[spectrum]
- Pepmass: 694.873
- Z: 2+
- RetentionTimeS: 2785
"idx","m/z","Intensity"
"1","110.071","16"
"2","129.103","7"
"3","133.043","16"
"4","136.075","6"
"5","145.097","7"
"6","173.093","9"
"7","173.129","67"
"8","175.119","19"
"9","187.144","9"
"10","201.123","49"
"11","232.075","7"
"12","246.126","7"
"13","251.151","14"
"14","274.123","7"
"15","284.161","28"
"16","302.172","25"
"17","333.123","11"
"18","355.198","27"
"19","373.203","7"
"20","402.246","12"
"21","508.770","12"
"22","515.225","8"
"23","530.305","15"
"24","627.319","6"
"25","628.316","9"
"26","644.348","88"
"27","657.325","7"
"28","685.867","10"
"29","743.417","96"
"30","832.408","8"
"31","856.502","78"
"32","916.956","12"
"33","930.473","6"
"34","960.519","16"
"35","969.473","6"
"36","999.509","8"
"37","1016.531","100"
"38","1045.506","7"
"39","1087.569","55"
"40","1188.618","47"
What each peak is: 133.043: immonium C(cam), 145.097: internal-TA-28, 173.093: internal-TA, 173.129: a2, 175.119: y1, 201.123: b2, 232.075: internal-AC[+57.0215], 246.126: internal-C[+57.0215]L-28, 274.123: internal-C[+57.0215]L, 284.161: b3-18, 302.172: b3, 333.123: internal-TAC[+57.0215], 355.198: b4-18, 402.246: y3, 508.770: y8^2, 515.225: b5-18, 530.305: y4, 627.319: y5-17, 628.316: b6-18, 644.348: y5, 685.867: p-18^2, 743.417: y6, 856.502: y7, 999.509: y8-17, 1016.531: y8, 1087.569: y9, 1188.618: y10
Possible identities:
1. SLTAC[+57.0215]LVNQNLR (high, 99%)
PTMs: carbamidomethylation on C5
Calculated monoisotopic mass: 1387.7242 Da
Explained intensity: 87%
Cleavages seen: 9 of 11
Neutral mass: 1387.731 Da
Termini: one end was not made by the enzyme
Residues the ladder does not order: S1-L2, N10-L11

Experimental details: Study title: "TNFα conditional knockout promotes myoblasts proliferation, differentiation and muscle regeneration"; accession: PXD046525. The material is from Mus musculus. Experimental condition: material: primary myoblasts; genotype: floxed control (Tnf flox); time: 2 days differentiation; extract: nuclear protein fraction. Protease used: trypsin. The fragmentation method was HCD, and the measurements were made on Orbitrap Exploris 480.